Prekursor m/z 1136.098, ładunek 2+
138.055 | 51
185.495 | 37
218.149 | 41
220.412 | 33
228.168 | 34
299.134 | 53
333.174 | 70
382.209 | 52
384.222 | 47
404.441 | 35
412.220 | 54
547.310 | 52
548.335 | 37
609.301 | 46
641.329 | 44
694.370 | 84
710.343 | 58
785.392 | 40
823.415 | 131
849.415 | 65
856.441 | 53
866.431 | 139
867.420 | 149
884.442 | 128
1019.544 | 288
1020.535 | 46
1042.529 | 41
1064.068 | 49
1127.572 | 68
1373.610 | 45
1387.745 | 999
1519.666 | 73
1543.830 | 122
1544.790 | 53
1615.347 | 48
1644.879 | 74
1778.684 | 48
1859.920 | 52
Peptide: SGPGLNTTGVPASLPVEFTIDAK (firm)
Theoretical neutral mass: 2270.1794 Da; Bonds covered: 12 of 22; Source protein: Filamin-A (FLNA, P21333); Residues the ladder does not order: S1-G2, P3-G4, N6-T7, G9-V10, P11-L14, P15-V16, T19-I20, A22-K23
Peak annotations:
- y2, 218.149
- b4, 299.134
- y3, 333.174
- internal-PGLN, 382.209
- a5, 384.222
- b5, 412.220
- y5, 547.310
- b7-18, 609.301
- y6, 694.370
- b8-18, 710.343
- y7, 823.415
- b10-18, 866.431
- b10-17, 867.420
- b10, 884.442
- y9, 1019.544
- y21^2, 1064.068
- p-17^2, 1127.572
- y13, 1387.745
- y15, 1543.830
- y16, 1644.879

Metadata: Sample organism: Homo sapiens. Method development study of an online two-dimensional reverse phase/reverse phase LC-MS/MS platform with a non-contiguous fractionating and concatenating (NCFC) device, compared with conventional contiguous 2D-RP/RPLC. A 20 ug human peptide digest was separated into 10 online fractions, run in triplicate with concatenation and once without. The sample: fraction: 01. Fragmentation was done with HCD.